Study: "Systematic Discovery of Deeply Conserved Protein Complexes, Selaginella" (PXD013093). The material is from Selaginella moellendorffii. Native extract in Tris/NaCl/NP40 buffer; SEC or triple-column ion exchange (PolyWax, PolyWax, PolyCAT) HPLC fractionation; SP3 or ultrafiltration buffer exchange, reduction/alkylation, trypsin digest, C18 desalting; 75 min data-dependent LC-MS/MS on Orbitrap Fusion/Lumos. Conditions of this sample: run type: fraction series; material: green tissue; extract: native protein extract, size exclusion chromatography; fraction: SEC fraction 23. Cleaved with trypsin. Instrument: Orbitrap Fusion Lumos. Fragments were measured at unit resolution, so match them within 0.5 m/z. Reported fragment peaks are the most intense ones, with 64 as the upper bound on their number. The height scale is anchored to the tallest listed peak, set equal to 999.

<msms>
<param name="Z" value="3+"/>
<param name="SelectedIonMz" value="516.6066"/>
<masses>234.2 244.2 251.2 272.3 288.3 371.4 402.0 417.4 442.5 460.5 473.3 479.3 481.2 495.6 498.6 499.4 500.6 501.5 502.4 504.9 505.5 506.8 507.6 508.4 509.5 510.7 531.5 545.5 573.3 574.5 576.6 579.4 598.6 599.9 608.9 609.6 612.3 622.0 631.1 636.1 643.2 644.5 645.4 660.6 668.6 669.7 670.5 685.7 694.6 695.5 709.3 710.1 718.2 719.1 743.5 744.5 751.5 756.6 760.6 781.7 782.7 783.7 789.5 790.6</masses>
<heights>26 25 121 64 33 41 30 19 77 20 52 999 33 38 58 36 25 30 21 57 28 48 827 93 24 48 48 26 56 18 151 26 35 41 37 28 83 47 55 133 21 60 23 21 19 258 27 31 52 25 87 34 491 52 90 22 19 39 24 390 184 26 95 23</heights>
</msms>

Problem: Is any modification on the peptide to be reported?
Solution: Nope.

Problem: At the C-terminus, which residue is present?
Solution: The residue is lysine (K).

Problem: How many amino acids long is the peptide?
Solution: The peptide has 15 residues.

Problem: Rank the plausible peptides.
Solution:
1) IPDAPGAEEHALTVK (almost certain)

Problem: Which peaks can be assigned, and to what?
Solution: y14^3 = 479.3, y11^2 = 576.6, y12^2 = 612.3, y13^2 = 669.7, y14-17^2 or y14-18^2 = 709.3, y14^2 = 718.2, b8 = 751.5

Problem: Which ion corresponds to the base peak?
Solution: The ion observed at m/z 479.3 is y14^3. It represents the last 14 residues (PDAPGAEEHALTVK), charge 3+.